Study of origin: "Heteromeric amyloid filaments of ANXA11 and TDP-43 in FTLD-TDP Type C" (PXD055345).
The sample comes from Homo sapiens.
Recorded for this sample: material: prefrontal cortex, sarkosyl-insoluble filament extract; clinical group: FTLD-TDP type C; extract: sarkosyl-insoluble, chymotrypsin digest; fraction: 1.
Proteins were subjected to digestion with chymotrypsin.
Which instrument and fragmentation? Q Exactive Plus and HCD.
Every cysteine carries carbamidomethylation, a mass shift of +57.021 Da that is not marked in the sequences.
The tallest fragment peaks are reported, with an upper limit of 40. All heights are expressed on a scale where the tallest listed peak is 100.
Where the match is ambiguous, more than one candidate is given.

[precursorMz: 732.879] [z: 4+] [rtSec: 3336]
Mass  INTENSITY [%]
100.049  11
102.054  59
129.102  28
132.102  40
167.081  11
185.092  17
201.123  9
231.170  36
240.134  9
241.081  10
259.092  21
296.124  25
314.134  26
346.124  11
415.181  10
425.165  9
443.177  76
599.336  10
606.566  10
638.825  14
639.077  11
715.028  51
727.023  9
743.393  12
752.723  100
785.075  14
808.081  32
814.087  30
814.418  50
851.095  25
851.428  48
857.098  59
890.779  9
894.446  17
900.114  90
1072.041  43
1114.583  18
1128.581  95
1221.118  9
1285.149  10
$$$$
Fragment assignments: 132.102 (y1+ +L), 231.170 (y2+ +V), 599.336 (b10++), 1072.041 (b19++), 715.028 (b19+++), 1128.581 (b20++ +L), 752.723 (b20+++), 785.075 (b21+++ +P), 814.087 (b22+++ +S), 1285.149 (b23++ +E), 857.098 (b23+++), 900.114 (b24+++ +E), 240.134 (b2-H2O+), 167.081 (internal PS-H2O), 185.092 (internal PS), 241.081 (internal EE-H2O), 259.092 (internal EE), 296.124 (internal PSE-H2O), 314.134 (internal PSE), 346.124 (internal SEE), 443.177 (internal PSEE), 102.054 (imm. E), 814.418 (b22+++ 13C)
Top candidate: KELGERQVEKSTSAQRDAELPSEEVL
Estimated confidence: very likely
PTMs: none | Formula: C122H206N36O47 | Explained intensity: 76% | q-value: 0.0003 | Precursor neutral mass: 2927.487 Da